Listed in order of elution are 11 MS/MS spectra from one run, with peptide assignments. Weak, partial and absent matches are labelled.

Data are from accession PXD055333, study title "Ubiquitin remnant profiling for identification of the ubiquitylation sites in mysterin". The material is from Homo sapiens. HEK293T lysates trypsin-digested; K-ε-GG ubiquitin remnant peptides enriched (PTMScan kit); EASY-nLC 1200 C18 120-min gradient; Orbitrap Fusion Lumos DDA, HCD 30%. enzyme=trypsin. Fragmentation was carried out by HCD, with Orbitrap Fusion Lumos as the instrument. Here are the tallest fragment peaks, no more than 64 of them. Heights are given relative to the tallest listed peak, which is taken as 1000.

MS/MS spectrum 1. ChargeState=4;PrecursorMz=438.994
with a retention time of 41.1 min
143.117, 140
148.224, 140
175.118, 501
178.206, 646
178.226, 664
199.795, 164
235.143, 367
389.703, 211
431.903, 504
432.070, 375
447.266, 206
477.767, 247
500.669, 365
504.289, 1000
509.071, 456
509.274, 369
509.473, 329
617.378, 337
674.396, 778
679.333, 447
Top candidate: VYAHHAVSTLGISK[+114.0429]R - 90%
Molecular formula: C77H125N25O22
Bonds covered: 6 of 14
Protein: Inactive hydroxysteroid dehydrogenase-like protein 1 (HSDL1, Q3SXM5)
Peak annotations:
504.289 y3
674.396 y5
175.118 y1
679.333 b6
235.143 a2
617.378 y4
389.703 b7++

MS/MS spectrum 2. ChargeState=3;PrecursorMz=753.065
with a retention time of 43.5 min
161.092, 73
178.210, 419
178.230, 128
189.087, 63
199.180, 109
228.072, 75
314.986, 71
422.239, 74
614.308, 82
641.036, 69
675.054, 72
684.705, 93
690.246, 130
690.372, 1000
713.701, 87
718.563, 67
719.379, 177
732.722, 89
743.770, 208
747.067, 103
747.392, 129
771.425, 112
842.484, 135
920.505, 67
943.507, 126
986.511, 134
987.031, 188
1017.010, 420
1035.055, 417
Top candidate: TSPSSDKVQKDK[+114.0429]AELISGPR - 20% or TSPSSDKVQK[+114.0429]DKAELISGPR - 20% or TSPSSDK[+114.0429]VQKDKAELISGPR - 15%
Positional isomers that this scan does not fully resolve.
Peak annotations, taking the likeliest candidate:
690.372 y18+++
1035.055 y18++
719.379 y19+++
842.484 y8
986.511 y17++
747.392 prec-NH3+++
771.425 y7
747.067 prec-H2O+++
614.308 int(PSSDKV)
161.092 a2
189.087 b2

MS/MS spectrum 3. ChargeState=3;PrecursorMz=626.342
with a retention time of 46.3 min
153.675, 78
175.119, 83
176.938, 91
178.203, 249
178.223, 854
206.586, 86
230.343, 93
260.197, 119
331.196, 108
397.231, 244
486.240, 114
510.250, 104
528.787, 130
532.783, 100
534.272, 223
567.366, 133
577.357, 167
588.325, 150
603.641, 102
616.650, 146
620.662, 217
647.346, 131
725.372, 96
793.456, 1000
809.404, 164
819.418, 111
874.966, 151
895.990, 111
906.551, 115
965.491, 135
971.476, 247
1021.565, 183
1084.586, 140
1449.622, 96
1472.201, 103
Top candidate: KAEVEGK[+114.0429]DLPEHAVLK - 85%
Molecular formula: C82H137N23O27
Bonds covered: 6 of 15
Protein: Heterogeneous nuclear ribonucleoprotein U (HNRNPU, Q00839)
Peak annotations:
793.456 y7
971.476 b8
397.231 y7++
534.272 b9-NH3++
620.662 prec-NH3+++
1021.565 y9
809.404 b14++
874.966 y15++
567.366 y5
647.346 int(PEHAVL)
260.197 y2
906.551 y8
486.240 b8++

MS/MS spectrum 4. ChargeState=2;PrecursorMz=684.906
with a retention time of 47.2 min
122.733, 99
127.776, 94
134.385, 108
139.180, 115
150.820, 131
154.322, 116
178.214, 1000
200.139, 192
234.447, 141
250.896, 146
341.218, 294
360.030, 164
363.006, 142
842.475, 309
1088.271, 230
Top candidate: NILMSK[+114.0429]VKPPK - 30% or NILMSKVK[+114.0429]PPK - 25%
Positional isomers that this scan does not fully resolve.
Peak annotations, taking the likeliest candidate:
341.218 b3
200.139 a2

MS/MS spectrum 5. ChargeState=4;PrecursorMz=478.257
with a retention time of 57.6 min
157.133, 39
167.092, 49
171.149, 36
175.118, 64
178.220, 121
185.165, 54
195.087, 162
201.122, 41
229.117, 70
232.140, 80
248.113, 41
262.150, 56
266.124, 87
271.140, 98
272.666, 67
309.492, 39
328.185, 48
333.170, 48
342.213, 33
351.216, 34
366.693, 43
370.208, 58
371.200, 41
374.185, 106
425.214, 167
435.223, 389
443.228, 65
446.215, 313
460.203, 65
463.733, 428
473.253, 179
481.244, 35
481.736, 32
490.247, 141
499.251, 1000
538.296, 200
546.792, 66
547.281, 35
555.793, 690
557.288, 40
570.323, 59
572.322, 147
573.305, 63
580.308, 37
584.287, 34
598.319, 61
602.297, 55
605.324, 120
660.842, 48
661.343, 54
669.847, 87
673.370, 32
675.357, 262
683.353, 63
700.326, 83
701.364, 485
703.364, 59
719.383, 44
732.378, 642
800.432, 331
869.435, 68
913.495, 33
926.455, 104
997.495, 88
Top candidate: MK[+114.0429]VVEVLAGHGHLYSR - 99%
Molecular formula: C84H136N26O23S
Bonds covered: 14 of 15
Protein: Fatty acid synthase (FASN, P49327)
Peak annotations:
499.251 y9++
555.793 y10++
732.378 y6
701.364 b5
463.733 y8++
435.223 y7++
800.432 b6
675.357 y5
538.296 y4
473.253 b3
425.214 y3
195.087 int(GH)
572.322 b4
490.247 y9-H2O++
605.324 y11++
374.185 b2
926.455 y8
997.495 y9
669.847 y12++
266.124 int(AGH)
229.117 int(VE)
869.435 y7
546.792 y10-H2O++
175.118 y1
683.353 b5-H2O
570.323 int(K[+114.0429]VVE)
262.150 y2
661.343 y12-H2O++ 13C
167.092 int(GH-CO)
328.185 int(VVE)
660.842 y12-H2O++
333.170 y9+++
719.383 y13++
366.693 y6++
201.122 int(VE-CO)
309.492 y8+++
547.281 y10-NH3++
342.213 int(K[+114.0429]V)
673.370 a5

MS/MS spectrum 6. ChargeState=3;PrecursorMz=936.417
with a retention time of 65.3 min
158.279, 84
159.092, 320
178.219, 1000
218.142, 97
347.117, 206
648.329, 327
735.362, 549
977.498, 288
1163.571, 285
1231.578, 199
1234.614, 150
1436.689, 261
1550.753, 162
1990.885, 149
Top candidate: WC[+57.0215]SYSASNNSTIDSAWK[+114.0429]SGETSVR - 90%
Molecular formula: C117H175N35O44S
Bonds covered: 6 of 23
Protein: E3 ubiquitin-protein ligase HUWE1 (HUWE1, Q7Z6Z7)
Peak annotations:
735.362 y7
648.329 y6
159.092 immonium W
977.498 y8
1163.571 y9
347.117 b2
1234.614 y10

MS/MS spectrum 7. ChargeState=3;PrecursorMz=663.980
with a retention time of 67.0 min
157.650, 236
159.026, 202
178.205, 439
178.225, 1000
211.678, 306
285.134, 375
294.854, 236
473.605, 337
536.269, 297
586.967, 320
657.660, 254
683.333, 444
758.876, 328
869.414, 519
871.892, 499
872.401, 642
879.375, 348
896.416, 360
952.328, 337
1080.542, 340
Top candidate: FHSAC[+57.0215]LYK[+114.0429]WFTSSNK - 90%
Molecular formula: C91H128N24O25S
Bonds covered: 5 of 14
Protein: E3 ubiquitin-protein ligase listerin (LTN1, O94822)
Peak annotations:
869.414 y7
683.333 y6
285.134 b2
879.375 b7
536.269 y5

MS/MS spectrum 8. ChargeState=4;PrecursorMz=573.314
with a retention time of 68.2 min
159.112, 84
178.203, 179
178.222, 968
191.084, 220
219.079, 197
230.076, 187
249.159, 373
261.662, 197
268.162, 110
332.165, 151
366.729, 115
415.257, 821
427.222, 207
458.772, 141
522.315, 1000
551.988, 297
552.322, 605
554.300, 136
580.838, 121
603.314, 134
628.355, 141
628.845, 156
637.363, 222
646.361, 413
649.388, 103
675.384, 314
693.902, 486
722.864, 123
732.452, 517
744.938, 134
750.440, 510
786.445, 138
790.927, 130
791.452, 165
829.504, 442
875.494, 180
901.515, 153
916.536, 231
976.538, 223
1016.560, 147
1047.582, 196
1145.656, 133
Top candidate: YLDNVVNK[+114.0429]QSVSPPIPHLR - 60%
Peak annotations:
522.315 y4
415.257 y7++
732.452 y6
829.504 y7
249.159 a2
916.536 y8
261.662 y4++
458.772 y8++
722.864 b12-NH3++
366.729 y6++

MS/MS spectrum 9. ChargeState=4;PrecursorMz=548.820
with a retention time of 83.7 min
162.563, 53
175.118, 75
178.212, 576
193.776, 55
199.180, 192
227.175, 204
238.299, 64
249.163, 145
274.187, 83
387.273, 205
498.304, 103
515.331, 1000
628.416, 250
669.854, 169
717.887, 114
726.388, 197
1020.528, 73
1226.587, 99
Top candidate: ILLFK[+114.0429]HDPTSANLLQLVR - 90%
Molecular formula: C100H166N28O27
Bonds covered: 7 of 17
Protein: Serine/threonine-protein kinase D2 (PRKD2, Q9BZL6)
Peak annotations:
515.331 y4
628.416 y5
387.273 y3
227.175 b2
726.388 b12++
199.180 a2
498.304 y4-NH3
274.187 y2
175.118 y1

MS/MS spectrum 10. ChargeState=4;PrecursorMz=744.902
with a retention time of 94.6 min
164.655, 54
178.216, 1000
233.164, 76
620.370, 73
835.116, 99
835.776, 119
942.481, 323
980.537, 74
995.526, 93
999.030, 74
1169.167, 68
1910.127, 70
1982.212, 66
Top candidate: FINVPPQIALPMYQQLQK[+114.0429]ELAGAHR - 60%
Peak annotations:
942.481 y15++
835.116 y21+++
995.526 y8
233.164 a2
980.537 b9
999.030 y16++

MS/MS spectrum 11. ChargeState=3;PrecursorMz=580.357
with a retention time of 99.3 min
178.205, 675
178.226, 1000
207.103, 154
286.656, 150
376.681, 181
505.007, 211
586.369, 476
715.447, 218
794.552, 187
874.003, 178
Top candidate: FLK[+114.0429]LVPDLLAIVQR - 60%
Peak annotations:
586.369 y5
715.447 b5